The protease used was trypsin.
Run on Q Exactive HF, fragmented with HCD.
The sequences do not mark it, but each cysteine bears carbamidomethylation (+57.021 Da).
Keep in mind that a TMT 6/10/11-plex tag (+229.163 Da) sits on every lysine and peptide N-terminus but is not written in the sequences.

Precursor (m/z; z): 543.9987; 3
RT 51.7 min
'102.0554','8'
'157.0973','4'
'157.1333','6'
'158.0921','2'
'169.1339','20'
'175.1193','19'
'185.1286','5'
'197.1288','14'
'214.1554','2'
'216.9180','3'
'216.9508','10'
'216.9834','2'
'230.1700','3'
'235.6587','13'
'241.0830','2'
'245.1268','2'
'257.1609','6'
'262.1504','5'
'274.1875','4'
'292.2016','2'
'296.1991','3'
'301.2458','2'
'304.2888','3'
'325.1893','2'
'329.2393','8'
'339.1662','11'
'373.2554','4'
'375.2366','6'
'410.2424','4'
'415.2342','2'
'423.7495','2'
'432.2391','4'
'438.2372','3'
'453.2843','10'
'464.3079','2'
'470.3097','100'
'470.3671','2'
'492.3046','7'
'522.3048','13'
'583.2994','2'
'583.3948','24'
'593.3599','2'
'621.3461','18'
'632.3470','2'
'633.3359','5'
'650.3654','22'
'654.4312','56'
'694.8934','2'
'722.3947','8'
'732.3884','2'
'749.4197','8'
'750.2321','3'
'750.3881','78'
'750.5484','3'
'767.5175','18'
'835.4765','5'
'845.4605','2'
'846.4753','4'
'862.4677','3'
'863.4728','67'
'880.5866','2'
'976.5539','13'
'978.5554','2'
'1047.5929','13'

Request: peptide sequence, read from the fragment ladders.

Neutral precursor mass: 1628.974 Da, from m/z 543.9987 at charge 3+.

Reading from the C-terminal end, the y series starts at water plus a proton (19.018):
y1 175.1193: +156.1015 = R
y2 274.1875: +99.0682 = V
y3 373.2554: +99.0679 = V
y4 470.3097: +97.0543 = P
y5 583.3948: +113.0851 = L/I
y6 654.4312: +71.0364 = A
y7 767.5175: +113.0863 = L/I
Delta mass, final y ion to intact peptide (MH+): 862.46 = an unassigned stretch

The b series is read from the N-terminus and starts from a proton (1.007):
b1 329.2393: +328.2320 = V with the terminal +229.16
b2 492.3046: +163.0653 = Y
b3 621.3461: +129.0415 = E
b4 750.3881: +129.0420 = E
b5 863.4728: +113.0847 = L/I
b6 976.5539: +113.0811 = L/I
b7 1047.5929: +71.0390 = A

For the matched peptide, VYEELLAIPVVR, the calculated mass is 1628.970 Da. Telling L from I takes more than these masses.

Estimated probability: 0.99
Peak labels: 175.1193 is y1 +R; 274.1875 is y2 +V; 373.2554 is y3 +V; 470.3097 is y4 +P; 235.6587 is y4^2; 583.3948 is y5 +I; 292.2016 is y5^2; 654.4312 is y6 +A; 767.5175 is y7 +L; 329.2393 is b1 +V; 492.3046 is b2 +Y; 621.3461 is b3 +E; 750.3881 is b4 +E; 863.4728 is b5 +L; 976.5539 is b6 +L; 1047.5929 is b7 +A; 158.0921 is y1-17; 257.1609 is y2-17; 453.2843 is y4-17; 845.4605 is b5-18; 301.2458 is a1; 464.3079 is a2; 722.3947 is a4; 835.4765 is a5; 157.1333 is internal LA-28; 169.1339 is internal PV-28; 185.1286 is internal LA; 197.1288 is internal PV; 296.1991 is internal PVV; 102.0554 is immonium E; 230.1700 is intact tag